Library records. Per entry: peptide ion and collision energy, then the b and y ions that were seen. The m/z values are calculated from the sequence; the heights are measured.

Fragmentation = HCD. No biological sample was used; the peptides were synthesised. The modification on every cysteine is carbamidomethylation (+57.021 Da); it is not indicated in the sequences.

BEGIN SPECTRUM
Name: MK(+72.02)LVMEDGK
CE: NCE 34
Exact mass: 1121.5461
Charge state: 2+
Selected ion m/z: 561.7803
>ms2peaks
147.113  16 y1
204.134  41 y2
319.161  35 y3
332.164  68 b2
445.248  30 b3
448.204  24 y4
496.260  3 y8++
544.316  5 b4
579.244  62 y5
678.313  59 y6
791.397  100 y7
991.513  26 y8
END SPECTRUM

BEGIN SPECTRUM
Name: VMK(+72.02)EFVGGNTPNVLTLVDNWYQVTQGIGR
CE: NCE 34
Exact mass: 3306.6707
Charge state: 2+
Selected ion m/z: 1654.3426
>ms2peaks
175.119  73 y1
232.140  47 y2
402.246  37 y4
431.232  100 b3
631.352  97 y6
730.421  51 y7
1021.543  85 y9
1087.074  44 y19++
1321.665  52 y11
END SPECTRUM

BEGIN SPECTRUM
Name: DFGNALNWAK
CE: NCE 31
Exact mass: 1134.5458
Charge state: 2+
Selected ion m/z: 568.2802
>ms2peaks
147.113  75 y1
218.150  29 y2
263.103  60 b2
320.124  19 b3
404.229  31 y3
408.722  1 y7++
434.167  7 b4
437.233  44 y8++
505.204  8 b5
510.767  1 y9++
518.272  36 y4
618.288  4 b6
631.356  44 y5
702.393  38 y6
732.331  2 b7
816.436  18 y7
873.458  100 y8
END SPECTRUM

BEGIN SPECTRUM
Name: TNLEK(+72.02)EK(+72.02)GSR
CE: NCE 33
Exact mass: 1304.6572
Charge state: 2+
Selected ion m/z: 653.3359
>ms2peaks
175.119  19 y1
216.098  1 b2
329.182  69 b3
424.727  2 y6++
458.225  13 b4
489.249  1 y7++
648.331  76 y5
658.341  4 b5
848.447  88 y6
977.490  100 y7
1131.553  1 b9
END SPECTRUM

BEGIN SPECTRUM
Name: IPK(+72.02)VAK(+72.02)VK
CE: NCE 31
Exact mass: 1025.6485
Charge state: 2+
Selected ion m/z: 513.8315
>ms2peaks
147.113  10 y1
211.144  5 b2
246.181  2 y2
391.245  1 b6++
408.763  2 y6++
411.260  7 b3
446.297  1 y3
457.289  100 y7++
510.329  1 b4
517.334  6 y4
581.366  1 b5
616.403  11 y5
781.482  1 b6
816.519  8 y6
880.550  1 b7
913.572  10 y7
END SPECTRUM

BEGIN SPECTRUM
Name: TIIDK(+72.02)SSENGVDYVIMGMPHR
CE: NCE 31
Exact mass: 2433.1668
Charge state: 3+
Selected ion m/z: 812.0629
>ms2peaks
175.119  34 y1
215.139  73 b2
328.223  11 b3
364.670  3 y6++
409.231  50 y3
421.212  8 y7++
443.250  11 b4
530.761  1 b9++
540.271  23 y4
552.278  1 y9++
559.272  4 b10++
597.293  93 y5
643.366  9 b5
659.326  1 y11++
666.320  1 b12++
728.333  92 y6
730.398  6 b6
809.379  4 y14++
817.430  1 b7
841.417  100 y7
896.411  2 y16++
940.486  28 y8
996.469  3 y17++
1053.983  1 y18++
1060.516  3 b9
1103.549  19 y9
1110.525  13 y19++
1117.537  11 b10
1218.576  34 y10
1317.644  1 y11
1331.633  18 b12
1374.666  5 y12
1791.815  2 y16
END SPECTRUM

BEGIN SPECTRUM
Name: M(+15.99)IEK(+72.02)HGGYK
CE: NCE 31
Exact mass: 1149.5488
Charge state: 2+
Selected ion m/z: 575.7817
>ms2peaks
147.113  23 y1
261.127  16 b2
281.143  4 y5++
310.176  18 y2
381.201  2 y6++
390.169  25 b3
424.219  15 y4
502.264  3 y8++
502.729  10 b8++
561.278  38 y5
761.394  24 y6
841.387  12 b7
890.437  100 y7
1003.521  15 y8
1004.451  2 b8
END SPECTRUM

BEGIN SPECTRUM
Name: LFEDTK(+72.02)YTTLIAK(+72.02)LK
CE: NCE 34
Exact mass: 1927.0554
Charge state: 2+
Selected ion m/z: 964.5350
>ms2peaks
147.113  67 y1
260.197  45 y2
261.160  58 b2
460.313  39 y3
531.350  60 y4
644.434  31 y5
757.518  19 y6
858.566  19 y7
959.614  60 y8
1122.677  100 y9
1322.793  34 y10
1538.868  17 y12
END SPECTRUM

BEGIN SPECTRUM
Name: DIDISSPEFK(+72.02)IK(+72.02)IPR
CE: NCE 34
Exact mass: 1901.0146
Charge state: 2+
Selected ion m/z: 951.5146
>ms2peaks
175.119  11 y1
229.118  41 b2
272.172  34 y2
344.145  68 b3
385.256  13 y3
457.229  6 b4
544.261  2 b5
585.372  17 y4
636.372  8 y9++
698.456  16 y5
898.572  13 y6
1045.641  18 y7
1174.683  7 y8
1204.573  2 b10
1271.736  100 y9
1358.768  30 y10
1445.800  63 y11
1558.884  3 y12
1673.911  3 y13
END SPECTRUM

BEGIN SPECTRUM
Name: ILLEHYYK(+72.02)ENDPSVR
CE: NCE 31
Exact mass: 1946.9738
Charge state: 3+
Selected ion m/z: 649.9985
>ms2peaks
175.119  20 y1
227.175  24 b2
229.640  6 y4++
340.259  1 b3
344.175  1 y6++
361.219  5 y3
408.696  1 y7++
458.272  100 y4
469.302  1 b4
508.754  2 y8++
566.805  1 b8++
573.299  11 y5
606.361  2 b5
687.342  18 y6
688.348  6 b10++
740.347  10 y11++
745.862  1 b11++
769.424  8 b6
804.868  1 y12++
816.385  16 y7
861.410  13 y13++
917.952  11 y14++
932.488  4 b7
1016.501  5 y8
1132.604  3 b8
1179.564  6 y9
1261.646  1 b9
1342.627  6 y10
1479.686  2 y11
1490.716  1 b11
END SPECTRUM

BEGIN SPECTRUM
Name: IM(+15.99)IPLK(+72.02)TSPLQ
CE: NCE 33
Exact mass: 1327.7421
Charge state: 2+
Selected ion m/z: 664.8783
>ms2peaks
147.076  97 y1
260.160  27 y2
261.127  86 b2
357.213  100 y3
374.211  38 b3
392.736  13 b6++
443.259  4 b7++
444.245  29 y4
471.264  9 b4
478.277  3 y8++
545.293  3 y5
584.348  11 b5
784.464  16 b6
885.511  4 b7
955.546  13 y8
972.543  5 b8
1068.630  2 y9
END SPECTRUM

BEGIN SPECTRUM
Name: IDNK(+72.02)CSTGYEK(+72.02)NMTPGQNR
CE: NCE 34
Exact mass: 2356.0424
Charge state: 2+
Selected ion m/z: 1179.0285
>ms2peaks
175.119  14 y1
289.162  8 y2
343.161  7 b3
543.277  5 b4
571.295  100 y5
672.342  16 y6
803.383  11 y7
917.426  17 y8
1117.542  17 y9
1246.584  13 y10
1466.669  15 y12
1567.717  9 y13
1654.749  11 y14
END SPECTRUM

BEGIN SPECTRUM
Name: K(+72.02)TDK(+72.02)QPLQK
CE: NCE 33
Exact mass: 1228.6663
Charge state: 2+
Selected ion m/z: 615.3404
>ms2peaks
147.113  40 y1
275.171  23 y2
302.171  22 b2
388.255  8 y3
417.198  19 b3
485.308  100 y4
515.282  3 y8++
542.288  3 b8++
613.367  4 y5
617.314  12 b4
745.373  22 b5
813.483  14 y6
928.510  46 y7
955.509  6 b7
1029.557  46 y8
END SPECTRUM

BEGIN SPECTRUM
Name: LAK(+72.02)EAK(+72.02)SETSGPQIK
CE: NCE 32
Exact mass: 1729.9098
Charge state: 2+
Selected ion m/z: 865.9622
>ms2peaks
147.113  13 y1
185.128  14 b2
260.197  13 y2
385.245  95 b3
388.255  1 y3
485.308  37 y4
514.287  28 b4
542.330  40 y5
551.785  1 b9++
573.804  2 y10++
585.324  21 b5
595.301  1 b10++
609.322  2 y11++
629.362  27 y6
730.409  36 y7
773.902  8 y13++
785.440  7 b6
792.909  1 b14++
809.420  2 y14++
859.452  29 y8
872.472  3 b7
946.484  100 y9
1001.515  3 b8
1102.563  1 b9
1146.600  48 y10
1189.595  1 b10
1217.637  62 y11
1246.616  2 b11
1346.680  47 y12
1471.728  1 b13
1546.796  7 y13
1617.833  1 y14
END SPECTRUM